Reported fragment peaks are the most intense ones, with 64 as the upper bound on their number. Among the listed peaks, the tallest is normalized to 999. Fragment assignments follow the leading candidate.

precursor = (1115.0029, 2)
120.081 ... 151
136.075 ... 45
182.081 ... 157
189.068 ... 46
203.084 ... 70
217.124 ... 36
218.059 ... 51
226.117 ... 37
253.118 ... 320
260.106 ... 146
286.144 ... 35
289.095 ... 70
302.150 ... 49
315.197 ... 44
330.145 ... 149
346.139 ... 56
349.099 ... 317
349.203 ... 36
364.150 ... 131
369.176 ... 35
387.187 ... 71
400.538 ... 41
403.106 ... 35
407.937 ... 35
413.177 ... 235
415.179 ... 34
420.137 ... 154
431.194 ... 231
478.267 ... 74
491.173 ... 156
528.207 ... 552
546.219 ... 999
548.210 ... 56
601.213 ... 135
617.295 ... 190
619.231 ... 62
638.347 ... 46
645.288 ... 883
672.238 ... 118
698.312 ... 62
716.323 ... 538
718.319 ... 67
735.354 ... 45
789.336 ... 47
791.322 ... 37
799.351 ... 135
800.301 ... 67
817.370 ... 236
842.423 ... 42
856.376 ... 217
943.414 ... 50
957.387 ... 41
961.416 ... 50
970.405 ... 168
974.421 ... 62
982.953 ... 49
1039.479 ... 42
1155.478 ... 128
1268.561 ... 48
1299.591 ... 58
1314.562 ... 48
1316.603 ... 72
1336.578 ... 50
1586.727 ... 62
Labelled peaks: 182.081: y1 +Y | 253.118: y2 +A | 601.213: y5 +C(+57.02)GM | 672.238: y6 +A | 800.301: y8 +GA | 970.405: y10 +GL | 1155.478: y12 +GQ | 1268.561: y13 +L | 330.145: b3 +(-17.03)-QAF | 431.194: b4 +T | 546.219: b5 +D | 645.288: b6 +V | 716.323: b7 +A | 817.370: b8 +T | 961.416: b10 +GS | 1316.603: b14 | 413.177: b4-H2O | 528.207: b5-H2O | 698.312: b7-H2O | 799.351: b8-H2O | 856.376: b9-H2O | 943.414: b10-H2O | 1299.591: b14-NH3 | 302.150: a3 | 617.295: a6 | 189.068: int GM | 203.084: int MA | 218.059: int C(+57.02)G | 260.106: int GMA | 289.095: int AC(+57.02)G | 346.139: int FTD-H2O | 349.099: int C(+57.02)GM | 364.150: int FTD | 387.187: int TDVA | 420.137: int AC(+57.02)GM | 120.081: imm(F) | 136.075: imm(Y)
Top hit: (-17.03)-QAFTDVATGSLGQGLGAAC(+57.02)GMAY - very strong
Formula: C95H145N25O33S2
Precursor error: +1.5 ppm
Explained intensity: 84%
From protein: Transketolase (TKT, P29401)
Species: Homo sapiens
Observed mass: 2227.991 Da

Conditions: Biological source: Homo sapiens. Sample conditions: material: breast tumour tissue (FFPE) spiked with super-SILAC mix. Fragmentation by HCD.